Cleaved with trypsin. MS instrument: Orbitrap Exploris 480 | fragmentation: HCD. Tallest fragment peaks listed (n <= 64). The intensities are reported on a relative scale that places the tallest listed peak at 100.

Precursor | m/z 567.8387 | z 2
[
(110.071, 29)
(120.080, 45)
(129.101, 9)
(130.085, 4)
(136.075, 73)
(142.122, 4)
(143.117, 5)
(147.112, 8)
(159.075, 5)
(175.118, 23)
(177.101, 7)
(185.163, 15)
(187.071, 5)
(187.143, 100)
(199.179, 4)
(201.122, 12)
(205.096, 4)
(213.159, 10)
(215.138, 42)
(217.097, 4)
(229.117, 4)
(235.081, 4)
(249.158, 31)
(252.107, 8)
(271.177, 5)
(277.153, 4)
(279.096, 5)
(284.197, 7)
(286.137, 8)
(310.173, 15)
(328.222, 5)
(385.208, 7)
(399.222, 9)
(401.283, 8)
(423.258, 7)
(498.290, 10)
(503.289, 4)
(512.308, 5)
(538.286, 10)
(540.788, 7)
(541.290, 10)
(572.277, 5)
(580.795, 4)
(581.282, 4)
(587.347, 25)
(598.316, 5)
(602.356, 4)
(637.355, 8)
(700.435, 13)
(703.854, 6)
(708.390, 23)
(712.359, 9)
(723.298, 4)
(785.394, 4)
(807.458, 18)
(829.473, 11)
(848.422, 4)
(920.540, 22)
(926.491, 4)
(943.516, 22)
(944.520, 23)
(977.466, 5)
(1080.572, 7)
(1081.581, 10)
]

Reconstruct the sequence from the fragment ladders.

The precursor is at m/z 567.8387, its charge is 2+, and its neutral mass is 1133.663 Da.

y series, reading in from the C-terminus, initial value water plus a proton (19.018):
y1 147.112: +128.094 = K
y2 310.173: +163.061 = Y
y3 423.258: +113.085 = L/I
y4 538.286: +115.028 = D
y5 637.355: +99.069 = V
y6 708.390: +71.035 = A
y7 807.458: +99.068 = V
y8 920.540: +113.082 = L/I
From the final y ion to the full peptide (MH+): 214.13 = a gap, perhaps L/I + T

b ladder (N-terminus first), start = proton (1.007):
b2 215.138: +214.131 = a gap, perhaps L/I + T
b3 328.222: +113.084 = L/I

From these steps alone: [214.131 Da]LVAVDLYK. Read L as L or I.

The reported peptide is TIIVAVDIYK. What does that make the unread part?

TI accounts for the 214.131 gap (calc. 214.132).
Calculated mass 1133.670 Da; observed 1133.663 Da.

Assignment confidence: 99%
Peak annotations: 187.143 [a2] | 136.075 [imm(Y)] | 215.138 [b2] | 708.390 [y6] | 920.540 [y8] | 807.458 [y7] | 185.163 [internal IV-CO] | 310.173 [y2] | 201.122 [internal DI-CO] | 213.159 [internal IV] | 538.286 [y4] | 129.101 [y1-H2O] | 399.222 [internal AVDI] | 147.112 [y1] | 286.137 [internal AVD] | 637.355 [y5] | 284.197 [internal IVA] | 423.258 [y3] | 385.208 [internal VAVD] | 328.222 [b3] | 229.117 [internal DI] | 130.085 [y1-NH3]
Probably co-isolated: LYDLNHNEIGELIR, 3+, precursor 566.96. Ions: 175.118 [y1] | 277.153 [b2] | 401.283 [y3] | 587.347 [y5] | 700.435 [y6] | 829.473 [y7] | 943.516 [y8] | 1080.572 [y9]